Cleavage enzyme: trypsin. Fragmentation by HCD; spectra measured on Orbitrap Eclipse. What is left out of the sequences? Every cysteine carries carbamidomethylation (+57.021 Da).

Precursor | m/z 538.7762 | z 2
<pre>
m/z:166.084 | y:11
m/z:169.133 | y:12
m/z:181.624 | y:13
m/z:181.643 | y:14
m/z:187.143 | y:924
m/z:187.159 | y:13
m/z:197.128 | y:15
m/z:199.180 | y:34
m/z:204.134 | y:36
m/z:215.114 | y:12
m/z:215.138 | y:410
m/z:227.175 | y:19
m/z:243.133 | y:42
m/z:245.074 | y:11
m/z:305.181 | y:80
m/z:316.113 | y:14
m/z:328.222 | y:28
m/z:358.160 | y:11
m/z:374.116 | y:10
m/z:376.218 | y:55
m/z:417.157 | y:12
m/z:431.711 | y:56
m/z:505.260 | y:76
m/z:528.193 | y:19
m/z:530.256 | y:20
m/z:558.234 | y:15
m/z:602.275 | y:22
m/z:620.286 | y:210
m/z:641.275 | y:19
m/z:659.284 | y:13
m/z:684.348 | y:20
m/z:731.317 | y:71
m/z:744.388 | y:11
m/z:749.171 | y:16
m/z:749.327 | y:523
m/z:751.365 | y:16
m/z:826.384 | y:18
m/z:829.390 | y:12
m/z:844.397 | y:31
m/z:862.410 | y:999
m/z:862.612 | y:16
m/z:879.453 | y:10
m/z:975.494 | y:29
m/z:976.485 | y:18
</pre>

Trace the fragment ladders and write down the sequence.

Given a precursor m/z of 538.7762 and a charge of 2+, the neutral mass equals 1075.538 Da.

y series, read from the C-terminus, beginning at water plus a proton (19.018):
y2 204.134: +185.116 = a gap consistent with G + K
y3 305.181: +101.047 = T
y4 376.218: +71.037 = A
y5 505.260: +129.042 = E
y6 620.286: +115.026 = D
y7 749.327: +129.041 = E
y8 862.410: +113.083 = L/I
y9 975.494: +113.084 = L/I
Delta mass, final y ion to intact peptide (MH+): 101.05 = T

b ladder, read from the N-terminal end, beginning with a proton (1.007):
b2 215.138: +214.131 = a gap consistent with L/I + T
b3 328.222: +113.084 = L/I

Sequence with mass gaps: TLLEDEAT[185.116]. L stands for leucine or isoleucine, which have the same mass.

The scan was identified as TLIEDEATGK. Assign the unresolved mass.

- GK: calculated 185.116, observed 185.116
Peptide mass: 1075.540 Da (calculated).

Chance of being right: 99%
Annotation:
862.410: y(8)
187.143: a(2)
749.327: y(7)
215.138: b(2)
620.286: y(6)
305.181: y(3)
505.260: y(5)
731.317: y(7)-18
431.711: y(8)^2
376.218: y(4)
243.133: internal IE
204.134: y(2)
199.180: internal LI-28
844.397: y(8)-18
975.494: y(9)
328.222: b(3)
602.275: y(6)-18
227.175: internal LI
197.128: b(2)-18
316.113: internal DEA
358.160: internal IED
374.116: internal EDE